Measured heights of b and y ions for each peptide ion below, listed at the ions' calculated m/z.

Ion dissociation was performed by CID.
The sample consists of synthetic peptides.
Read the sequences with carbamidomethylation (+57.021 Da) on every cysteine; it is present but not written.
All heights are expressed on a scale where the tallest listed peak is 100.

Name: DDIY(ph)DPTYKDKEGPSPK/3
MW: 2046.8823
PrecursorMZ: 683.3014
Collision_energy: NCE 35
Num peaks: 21
231.061 3 b2
244.166 1 y2
344.145 5 b3
371.708 2 y7++
429.222 1 y8++
485.272 3 y5
493.269 1 y9++
587.175 5 b4
596.234 1 b9++
614.314 3 y6
625.325 3 y11++
673.851 59 y12++
702.202 5 b5
731.365 32 y13++
742.409 2 y7
852.879 100 y14++
857.436 1 y8
900.302 7 b7
909.422 81 y15++
951.396 1 b16++
966.935 2 y16++

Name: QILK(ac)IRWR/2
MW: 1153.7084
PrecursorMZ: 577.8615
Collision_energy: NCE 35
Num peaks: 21
175.119 37 y1
242.150 31 b2
263.173 2 b4++
315.695 9 y4++
319.715 2 b5++
355.234 50 b3
361.198 90 y2
397.766 2 b6++
400.748 21 y5++
457.290 65 y6++
490.806 20 b7++
513.832 53 y7++
517.299 24 y3
525.340 28 b4
630.383 34 y4
638.424 10 b5
794.525 74 b6
800.489 22 y5
913.573 46 y6
980.604 100 b7
1026.657 96 y7

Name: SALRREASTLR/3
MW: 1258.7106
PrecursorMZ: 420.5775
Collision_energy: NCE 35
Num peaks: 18
159.076 8 b2
175.119 26 y1
272.160 2 b3
288.203 8 y2
292.685 16 b5++
357.206 18 b6++
389.251 15 y3
392.725 5 b7++
428.262 3 b4
436.241 4 b8++
476.283 25 y4
486.765 51 b9++
494.786 2 y8++
543.307 100 b10++
547.320 26 y5
551.328 27 y9++
584.363 2 b5
676.362 8 y6

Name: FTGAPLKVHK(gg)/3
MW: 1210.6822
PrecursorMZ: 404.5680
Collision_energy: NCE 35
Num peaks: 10
249.123 21 b2
261.156 4 y1
377.182 2 b4
398.215 35 y2
418.261 17 y6++
453.780 4 y7++
476.274 4 b9++
482.290 100 y8++
497.283 1 y3
532.814 40 y9++

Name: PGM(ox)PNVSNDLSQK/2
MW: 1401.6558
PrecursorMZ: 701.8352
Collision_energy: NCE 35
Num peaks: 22
275.171 1 y2
302.117 23 b3
362.203 6 y3
399.170 1 b4
475.287 21 y4
513.213 5 b5
551.280 11 y10++
590.314 5 y5
612.281 17 b6
624.798 21 y11++
653.309 3 y12++
791.389 40 y7
813.356 2 b8
890.458 9 y8
928.383 18 b9
1004.501 3 y9
1041.467 4 b10
1101.553 100 y10
1128.499 2 b11
1248.589 1 y11
1256.558 4 b12
1305.610 1 y12

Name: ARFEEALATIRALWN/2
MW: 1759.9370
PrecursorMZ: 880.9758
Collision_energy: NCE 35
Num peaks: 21
504.257 13 b4
629.849 21 b11++
633.299 31 b5
659.362 5 y5
665.367 5 b12++
704.336 5 b6
721.909 8 b13++
767.407 3 y13++
772.446 5 y6
814.949 67 b14++
817.420 13 b7
845.457 5 y14++
873.494 100 y7
888.457 3 b8
944.531 8 y8
1057.615 5 y9
1102.589 5 b10
1128.652 18 y10
1257.695 10 y11
1258.690 8 b11
1533.806 5 y13